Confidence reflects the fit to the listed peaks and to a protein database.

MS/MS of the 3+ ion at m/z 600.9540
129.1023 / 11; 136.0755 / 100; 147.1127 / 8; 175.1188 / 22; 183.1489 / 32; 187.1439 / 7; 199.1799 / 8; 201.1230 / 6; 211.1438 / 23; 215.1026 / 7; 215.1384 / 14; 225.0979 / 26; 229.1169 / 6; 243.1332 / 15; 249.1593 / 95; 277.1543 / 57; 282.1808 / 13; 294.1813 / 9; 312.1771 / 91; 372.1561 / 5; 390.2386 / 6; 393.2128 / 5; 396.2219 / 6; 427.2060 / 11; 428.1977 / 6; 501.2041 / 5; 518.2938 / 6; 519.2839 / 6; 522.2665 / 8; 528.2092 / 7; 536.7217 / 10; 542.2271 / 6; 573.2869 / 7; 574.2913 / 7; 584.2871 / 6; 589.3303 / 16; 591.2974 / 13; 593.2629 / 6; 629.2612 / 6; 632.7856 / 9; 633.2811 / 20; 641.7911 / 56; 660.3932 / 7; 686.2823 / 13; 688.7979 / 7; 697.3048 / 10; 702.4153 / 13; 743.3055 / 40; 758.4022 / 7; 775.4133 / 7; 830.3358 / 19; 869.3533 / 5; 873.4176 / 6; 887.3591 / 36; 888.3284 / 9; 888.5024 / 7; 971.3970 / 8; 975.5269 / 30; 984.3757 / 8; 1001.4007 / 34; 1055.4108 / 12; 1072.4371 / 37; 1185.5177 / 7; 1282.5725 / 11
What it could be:
  YLIEPLANGSGGSDDHR: very high
Mass error: -2.0 ppm
Bonds covered: 15 of 16
Taxon: Segatella baroniae
Annotation: {"136.0755": "immonium Y", "175.1188": "y1", "183.1489": "int PL-CO", "211.1438": "int PL", "215.1384": "int IE-CO", "243.1332": "int IE", "249.1593": "a2", "277.1543": "b2", "282.1808": "int PLA", "312.1771": "y2", "372.1561": "y7²⁺", "390.2386": "b3", "396.2219": "int PLAN", "427.2060": "y3", "501.2041": "y10²⁺", "519.2839": "b4", "528.2092": "y11-NH3²⁺", "536.7217": "y11²⁺", "542.2271": "y4", "593.2629": "y12²⁺", "629.2612": "y5", "632.7856": "y13-H2O²⁺", "633.2811": "y13-NH3²⁺", "641.7911": "y13²⁺", "686.2823": "y6", "697.3048": "y14-H2O²⁺", "743.3055": "y7", "830.3358": "y8", "869.3533": "y9-H2O", "887.3591": "y9", "984.3757": "y10-NH3", "1001.4007": "y10", "1055.4108": "y11-NH3", "1072.4371": "y11", "1185.5177": "y12", "1282.5725": "y13"}

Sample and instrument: Sampled organism(s): Segatella baroniae B14. Sample details: strain: B14; material: cells; medium: M2-B. Proteolysis: trypsin. Which instrument and fragmentation? Q Exactive HF and HCD.